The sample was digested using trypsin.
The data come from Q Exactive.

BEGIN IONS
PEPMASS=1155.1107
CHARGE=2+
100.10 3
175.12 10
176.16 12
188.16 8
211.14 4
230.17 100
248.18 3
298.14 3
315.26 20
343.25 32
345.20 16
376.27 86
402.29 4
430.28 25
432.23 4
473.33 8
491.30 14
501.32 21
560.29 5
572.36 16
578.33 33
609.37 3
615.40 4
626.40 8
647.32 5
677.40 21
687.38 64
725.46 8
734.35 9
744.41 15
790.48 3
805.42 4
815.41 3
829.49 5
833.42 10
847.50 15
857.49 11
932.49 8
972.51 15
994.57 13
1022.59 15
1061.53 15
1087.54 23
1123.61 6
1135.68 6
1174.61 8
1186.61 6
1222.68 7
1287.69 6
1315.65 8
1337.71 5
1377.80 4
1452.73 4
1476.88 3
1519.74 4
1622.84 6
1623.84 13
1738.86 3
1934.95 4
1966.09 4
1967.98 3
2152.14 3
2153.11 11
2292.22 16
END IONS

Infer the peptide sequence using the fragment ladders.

Precursor neutral mass is 2308.207 Da (m/z 1155.1107, charge state 2+).

The y ladder begins at 19.018 (water plus a proton) and is read from the C-terminus:
y1 376.27: +357.25 = K(+229.16)
y2 491.30: +115.03 = D
y3 578.33: +87.03 = S
y4 677.40: +99.07 = V
y5 790.48: +113.08 = L/I
y6 847.50: +57.02 = G
y7 994.57: +147.07 = F
y8 1123.61: +129.04 = E
y9 1222.68: +99.07 = V
y10 1337.71: +115.03 = D
y11 1452.73: +115.02 = D
y13 1622.84: +170.11 = a gap consistent with A + V, or G + L/I
From the last y ion to the intact peptide (MH+): 686.37 = an open gap

Stepping through the b ions from the N-terminus, beginning from a proton (1.007):
b1 343.25: +342.24 = L/I with the terminal +229.16
b2 430.28: +87.03 = S
b3 501.32: +71.04 = A
b4 572.36: +71.04 = A
b5 687.38: +115.02 = D
b6 744.41: +57.03 = G
b7 857.49: +113.08 = L/I
b8 972.51: +115.02 = D
b9 1087.54: +115.03 = D
b10 1186.61: +99.07 = V
b11 1315.65: +129.04 = E
b13 1519.74: +204.09 = a gap consistent with F + G

Assigned peptide (+229.16)-LSAADGIDDVEFGIVSDK(+229.16), theoretical mass 2308.220 Da. These steps cannot tell L from I.

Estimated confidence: 0.99
Peak identities: 230.17: whole tag, 376.27: y1, 687.38: b5, 578.33: y3, 343.25: b1, 430.28: b2, 1087.54: b9, 677.40: y4, 501.32: b3, 315.26: a1, 572.36: b4, 847.50: y6, 972.51: b8, 744.41: b6, 491.30: y2, 994.57: y7, 857.49: b7, 473.33: a3, 1315.65: b11, 1222.68: y9, 1123.61: y8, 1186.61: b10, 1622.84: y13, 829.49: y6-H2O, 1337.71: y10, 1452.73: y11, 402.29: a2, 1519.74: b13, 790.48: y5